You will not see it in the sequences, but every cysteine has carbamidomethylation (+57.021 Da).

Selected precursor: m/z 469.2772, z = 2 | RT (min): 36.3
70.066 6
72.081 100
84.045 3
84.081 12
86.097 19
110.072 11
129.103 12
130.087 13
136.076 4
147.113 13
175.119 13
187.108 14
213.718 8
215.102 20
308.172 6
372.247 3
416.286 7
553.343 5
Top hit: VDVAHGLVK [0.99]
Mods: none
Calculated mass: 936.5393 Da
Explained intensity: 86%
Bond coverage: 4 of 8
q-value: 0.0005
Neutral mass: 936.540 Da
Order not fixed by the main ion series: V1-D2, V3-A4, G6-V8
Assigned peaks:
70.066 6 unassigned
72.081 100 V immonium
84.045 3 unassigned
84.081 12 K-NH3 immonium
86.097 19 L/I immonium
110.072 11 H immonium
129.103 12 y1-H2O
130.087 13 y1-NH3
136.076 4 unassigned
147.113 13 y1
175.119 13 unassigned
187.108 14 a2
213.718 8 unassigned
215.102 20 b2
308.172 6 internal VAH
372.247 3 unassigned
416.286 7 y4
553.343 5 y5

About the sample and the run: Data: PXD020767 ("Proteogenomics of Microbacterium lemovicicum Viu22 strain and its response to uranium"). This sample is of Microbacterium sp. LEw-1055 origin. Experimental condition: strain: Viu22. Cleaved with trypsin. Spectrometer: Q Exactive HF.